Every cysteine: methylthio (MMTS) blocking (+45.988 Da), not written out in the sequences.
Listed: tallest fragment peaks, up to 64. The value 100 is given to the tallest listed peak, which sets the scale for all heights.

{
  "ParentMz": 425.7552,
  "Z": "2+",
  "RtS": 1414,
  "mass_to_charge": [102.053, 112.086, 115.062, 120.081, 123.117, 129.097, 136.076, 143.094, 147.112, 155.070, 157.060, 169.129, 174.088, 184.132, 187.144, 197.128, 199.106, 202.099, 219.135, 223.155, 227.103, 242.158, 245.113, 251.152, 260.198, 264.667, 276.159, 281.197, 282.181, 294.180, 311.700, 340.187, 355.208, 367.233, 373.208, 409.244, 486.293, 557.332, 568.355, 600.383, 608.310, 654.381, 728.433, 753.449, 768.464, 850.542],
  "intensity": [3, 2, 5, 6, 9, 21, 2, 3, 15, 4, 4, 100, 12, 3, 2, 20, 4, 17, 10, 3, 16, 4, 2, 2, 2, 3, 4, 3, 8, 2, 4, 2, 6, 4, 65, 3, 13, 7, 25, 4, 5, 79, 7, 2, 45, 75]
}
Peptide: PVPALPEK
Match confidence: firm
PTMs: none
Molecular formula: C40H67N9O11
Calculated mass: 849.4960 Da
Precursor mass error: -0.2 ppm
Cleavages seen: 6 of 7
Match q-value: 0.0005
Precursor neutral mass: 849.496 Da
Peptide ends: one end was not made by the enzyme
Stretches of unproven order: P6-E7
Fragment matches:
654.381	y6
373.208	y3
197.128	b2
147.112	y1
486.293	y4
282.181	internal PAL
557.332	y5
102.053	immonium E
753.449	y7
340.187	internal LPE
294.180	b3

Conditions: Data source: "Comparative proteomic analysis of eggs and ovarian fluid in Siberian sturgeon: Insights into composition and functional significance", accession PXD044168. Material from Acipenser baerii was analysed. Digestion enzyme: trypsin. Instrument | Orbitrap Exploris 480.